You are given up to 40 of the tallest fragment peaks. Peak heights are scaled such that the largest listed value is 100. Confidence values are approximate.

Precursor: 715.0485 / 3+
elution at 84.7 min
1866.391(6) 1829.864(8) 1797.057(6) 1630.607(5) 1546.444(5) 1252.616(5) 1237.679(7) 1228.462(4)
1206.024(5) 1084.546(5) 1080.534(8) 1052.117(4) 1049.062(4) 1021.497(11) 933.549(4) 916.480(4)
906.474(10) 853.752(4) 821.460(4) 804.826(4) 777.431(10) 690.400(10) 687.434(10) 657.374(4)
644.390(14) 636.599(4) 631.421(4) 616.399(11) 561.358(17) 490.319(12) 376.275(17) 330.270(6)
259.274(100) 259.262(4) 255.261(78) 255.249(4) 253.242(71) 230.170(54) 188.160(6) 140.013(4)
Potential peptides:
  (tmt)-K(tmt)VEC(cam)FDESEANK(tmt): 99%
Modifications: a TMT 6/10/11-plex tag on the N-terminus, a TMT 6/10/11-plex tag on K1, carbamidomethylation on C4 and a TMT 6/10/11-plex tag on K12
Molecular formula: C84[13C]12H154N19[15N]3O30S
Theoretical neutral mass: 2142.1236 Da
Precursor mass error: +0.1 ppm
Protein match: non-specific serine/threonine protein kinase (MGAL_10B074493, A0A8B6G2K7)
Taxon: Mytilus galloprovincialis
Order not shown by the fragments: K1-F5
Ions assigned: tag ion (230.170), y1 (376.275), y3 (561.358), y2 (490.319), y7 (1021.497), y5 (777.431), y4 (690.400), y6 (906.474), b6 (1237.679)

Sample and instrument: The sample was sourced from Mytilus galloprovincialis. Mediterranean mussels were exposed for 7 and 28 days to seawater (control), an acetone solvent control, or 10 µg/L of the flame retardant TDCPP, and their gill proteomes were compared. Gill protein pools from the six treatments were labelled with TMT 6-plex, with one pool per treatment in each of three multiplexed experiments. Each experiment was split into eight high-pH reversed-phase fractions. Sample conditions: run type: fraction series; material: gills; mixed conditions: control, solvent control (acetone) and TDCPP 10 µg/L at 7 and 28 days; extract: high pH reversed-phase peptide fraction; fraction: fraction 4. enzyme=trypsin. Instrument used: LTQ Orbitrap Elite.